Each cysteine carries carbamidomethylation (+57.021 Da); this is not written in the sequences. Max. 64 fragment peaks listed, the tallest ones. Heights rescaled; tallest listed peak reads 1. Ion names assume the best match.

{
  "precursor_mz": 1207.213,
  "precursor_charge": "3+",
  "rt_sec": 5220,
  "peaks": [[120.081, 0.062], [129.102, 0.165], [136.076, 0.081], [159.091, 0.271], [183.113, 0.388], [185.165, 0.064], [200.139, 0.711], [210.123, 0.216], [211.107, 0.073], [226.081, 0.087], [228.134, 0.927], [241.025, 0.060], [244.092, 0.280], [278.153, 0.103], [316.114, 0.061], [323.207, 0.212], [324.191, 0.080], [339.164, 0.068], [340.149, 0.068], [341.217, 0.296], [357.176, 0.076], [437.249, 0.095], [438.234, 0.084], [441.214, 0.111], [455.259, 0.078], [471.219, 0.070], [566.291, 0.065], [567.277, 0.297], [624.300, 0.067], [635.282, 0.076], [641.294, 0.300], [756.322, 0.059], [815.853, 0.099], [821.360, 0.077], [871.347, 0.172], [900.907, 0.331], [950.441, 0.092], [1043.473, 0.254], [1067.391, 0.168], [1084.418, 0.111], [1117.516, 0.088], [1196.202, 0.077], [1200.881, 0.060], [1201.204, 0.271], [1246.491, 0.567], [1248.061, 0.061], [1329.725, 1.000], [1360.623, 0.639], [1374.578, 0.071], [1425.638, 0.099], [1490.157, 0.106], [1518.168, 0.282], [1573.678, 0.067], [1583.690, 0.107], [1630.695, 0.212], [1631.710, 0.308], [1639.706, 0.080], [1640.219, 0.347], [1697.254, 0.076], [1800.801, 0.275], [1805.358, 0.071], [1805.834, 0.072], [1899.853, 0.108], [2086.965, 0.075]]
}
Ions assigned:
278.153	y2 +MK
441.214	y3 +Y
641.294	y5 +AE
756.322	y6 +D
871.347	y7 +D
1246.491	y10 +PYD
1374.578	y11 +K
1573.678	y13 +AQ
1630.695	y14 +G
815.853	y14++
1800.801	y16 +GI
900.907	y16++
1899.853	y17 +V
950.441	y17++
1043.473	y18++ +W
1360.623	y23++
1518.168	y26++ +GEE
1639.706	y28++ +NE
228.134	b2 +QV
341.217	b3 +I
455.259	b4 +N
129.102	y1-H2O
210.123	b2-H2O
211.107	b2-NH3
323.207	b3-H2O
324.191	b3-NH3
437.249	b4-H2O
438.234	b4-NH3
566.291	b5-H2O
567.277	b5-NH3
624.300	b6-NH3
200.139	a2
1200.881	precursor-H2O+++
1201.204	precursor-NH3+++
226.081	internal NE-H2O
244.092	internal NE
316.114	internal EGE
339.164	internal INE-H2O
357.176	internal INE
635.282	internal PENFF
821.360	internal PENFFW
120.081	imm. F
136.076	imm. Y
159.091	imm. W
1631.710	y14 13C
1640.219	y28++ 13C
Suggested sequence: QVINEGEEPENFFWVGIGAQKPYDDDAEYMK selected as M+1 - 0.90
Mods: none
Elemental formula: C163H232N38O54S
Theoretical neutral mass: 3617.6297 Da
Backbone bonds with an ion: 17 of 30
Protein: Protein flightless-1 homolog (Flii, Q9JJ28)
Position in protein: 1134-1164
Protein's organism: Mus musculus
Neutral mass: 3618.617 Da (M+1 peak)
Order taken from the database: Q1-V2, G6-E8, P9-F13, G16-I17, A19-Q20, P22-D24, A27-E28, M30-K31

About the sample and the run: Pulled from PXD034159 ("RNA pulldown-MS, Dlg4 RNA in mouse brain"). The biological source of the sample is Mus musculus. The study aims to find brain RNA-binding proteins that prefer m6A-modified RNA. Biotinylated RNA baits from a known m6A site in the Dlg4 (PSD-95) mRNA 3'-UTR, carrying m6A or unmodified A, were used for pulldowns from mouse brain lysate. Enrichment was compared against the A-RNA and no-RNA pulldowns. Adult mouse brain lysate incubated with 5'-biotin RNA probes (A or m6A) on streptavidin-agarose, washed, eluted with free biotin; LC-MS/MS on Q Exactive HF, some runs by MudPIT. Conditions of this sample: material: brain lysate; extract: RNA pulldown eluate (biotin elution). Proteolytic enzyme: trypsin. Which instrument? Q Exactive HF.